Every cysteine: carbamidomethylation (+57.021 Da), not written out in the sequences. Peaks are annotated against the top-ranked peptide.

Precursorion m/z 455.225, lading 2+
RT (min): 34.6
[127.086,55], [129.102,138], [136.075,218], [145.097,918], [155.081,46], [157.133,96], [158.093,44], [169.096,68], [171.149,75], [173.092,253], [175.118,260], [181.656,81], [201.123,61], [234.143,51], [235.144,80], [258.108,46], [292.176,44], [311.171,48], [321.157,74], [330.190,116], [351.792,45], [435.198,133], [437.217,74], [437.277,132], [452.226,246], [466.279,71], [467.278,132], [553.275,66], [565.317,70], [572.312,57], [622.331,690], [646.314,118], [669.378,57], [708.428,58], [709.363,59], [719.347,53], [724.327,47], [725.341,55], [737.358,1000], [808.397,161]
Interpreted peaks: 175.118 y1; 452.226 y3; 622.331 y5; 737.358 y6; 808.397 y7; 173.092 b2; 158.093 y1-NH3; 321.157 y2-NH3; 435.198 y3-NH3; 719.347 y6-H2O; 155.081 b2-H2O; 145.097 a2; 136.075 Y immonium
Rank 1: TADGINYR
Certainty: firm
Matched intensity: 67%
Source protein: Immunogenic protein MPT63 (mpt63, P9WIP1)
Protein positions: 100-107
Residues the ladder does not order: G4-I5, N6-Y7

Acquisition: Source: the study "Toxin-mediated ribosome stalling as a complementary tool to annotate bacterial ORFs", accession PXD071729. The sample was obtained from Mycobacterium tuberculosis H37Rv. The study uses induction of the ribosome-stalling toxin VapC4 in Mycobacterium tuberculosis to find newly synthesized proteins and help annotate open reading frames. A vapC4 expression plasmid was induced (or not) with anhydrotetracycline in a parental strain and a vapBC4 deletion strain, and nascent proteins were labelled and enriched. Digested with trypsin. Analysis was carried out on Orbitrap Eclipse.